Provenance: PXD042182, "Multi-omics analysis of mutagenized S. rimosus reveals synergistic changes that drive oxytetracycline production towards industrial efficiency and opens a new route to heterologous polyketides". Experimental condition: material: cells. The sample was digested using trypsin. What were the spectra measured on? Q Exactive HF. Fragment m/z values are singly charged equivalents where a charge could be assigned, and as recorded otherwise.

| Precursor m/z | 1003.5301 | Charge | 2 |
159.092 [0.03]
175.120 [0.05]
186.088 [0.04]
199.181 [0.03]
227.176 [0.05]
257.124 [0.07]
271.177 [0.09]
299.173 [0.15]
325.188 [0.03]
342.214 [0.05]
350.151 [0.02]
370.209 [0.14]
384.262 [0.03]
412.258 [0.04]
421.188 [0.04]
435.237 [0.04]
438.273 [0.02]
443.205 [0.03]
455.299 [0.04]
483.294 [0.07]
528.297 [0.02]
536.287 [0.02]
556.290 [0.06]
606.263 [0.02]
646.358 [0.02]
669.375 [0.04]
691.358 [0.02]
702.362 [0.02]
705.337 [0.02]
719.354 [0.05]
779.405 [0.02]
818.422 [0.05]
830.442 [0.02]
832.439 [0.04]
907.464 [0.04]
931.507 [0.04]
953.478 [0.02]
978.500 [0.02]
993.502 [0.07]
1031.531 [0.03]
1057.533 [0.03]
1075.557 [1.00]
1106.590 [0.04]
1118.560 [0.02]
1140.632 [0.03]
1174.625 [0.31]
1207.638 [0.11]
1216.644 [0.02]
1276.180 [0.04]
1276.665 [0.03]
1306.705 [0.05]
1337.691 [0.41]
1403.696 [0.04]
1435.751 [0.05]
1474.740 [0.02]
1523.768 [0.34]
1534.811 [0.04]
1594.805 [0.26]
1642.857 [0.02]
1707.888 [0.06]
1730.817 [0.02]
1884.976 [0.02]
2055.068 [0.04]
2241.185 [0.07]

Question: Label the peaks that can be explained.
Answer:
  175.120 y1 +R
  435.237 y3 +PY
  536.287 y4 +T
  779.405 y7 +TAA
  907.464 y9 +GA
  978.500 y10 +A
  1075.557 y11 +P
  1174.625 y12 +V
  1337.691 y13 +Y
  1523.768 y14 +W
  1594.805 y15 +A
  1707.888 y16 +I
  186.088 b3 +GGA
  299.173 b4 +I
  412.258 b5 +I
  483.294 b6 +A
  669.375 b7 +W
  832.439 b8 +Y
  931.507 b9 +V
  271.177 a4
  384.262 a5
  455.299 a6
  199.181 internal-II-28
  227.176 internal-II
  325.188 internal-VPAG
  350.151 internal-WY
  421.188 internal-AWY
  159.092 imm W

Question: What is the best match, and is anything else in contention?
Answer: GGAIIAWYVPAGATAATPYR
Probability correct: 99%